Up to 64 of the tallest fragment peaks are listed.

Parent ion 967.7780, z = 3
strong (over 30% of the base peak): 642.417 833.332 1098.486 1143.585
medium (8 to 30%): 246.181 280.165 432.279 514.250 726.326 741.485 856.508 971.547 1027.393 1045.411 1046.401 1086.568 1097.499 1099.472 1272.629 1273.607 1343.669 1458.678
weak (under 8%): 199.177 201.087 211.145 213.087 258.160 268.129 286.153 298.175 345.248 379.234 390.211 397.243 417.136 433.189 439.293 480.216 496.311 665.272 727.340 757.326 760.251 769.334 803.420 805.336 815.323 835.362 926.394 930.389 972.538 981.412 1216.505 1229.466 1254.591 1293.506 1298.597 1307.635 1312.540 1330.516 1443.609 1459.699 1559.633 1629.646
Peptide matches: {"WVM(+15.99)DGPMPDPSTLDAEGDDDVPLSVVK": "90%", "WVMDGPM(+15.99)PDPSTLDAEGDDDVPLSVVK": "5%"}
The doubt is over which residue is modified.
Calculated mass: 2900.3096 Da
Mass error: +0.9 ppm
Share of listed intensity explained: 69%
Backbone bonds with an ion: 17 of 26
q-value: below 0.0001
Taxon: Sordaria macrospora
Interpreted peaks (top candidate): 642.417 y6; 1143.585 y11; 833.332 b7; 1045.411 b9; 1086.568 y10; 1272.629 y12; 514.250 PSTLD internal; 741.485 y7; 971.547 y9; 856.508 y8; 1343.669 y13; 432.279 y4; 1458.678 y14; 1027.393 b9-H2O; 246.181 y2; 280.165 PLS-H2O internal; 397.243 VPLS internal; 286.153 b2; 213.087 PD internal; 345.248 y3; 815.323 b7-H2O; 769.334 b7-CH4SO; 258.160 a2; 981.412 b9-CH4SO; 1312.540 b12-H2O; 496.311 PLSVV internal; 201.087 AE internal; 805.336 a7; 1443.609 b13; 211.145 PL internal; 433.189 b3; 298.175 PLS internal; 930.389 b8

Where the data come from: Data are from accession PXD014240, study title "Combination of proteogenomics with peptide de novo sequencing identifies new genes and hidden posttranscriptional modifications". Sample species: Sordaria macrospora. Proteolytic enzyme: trypsin.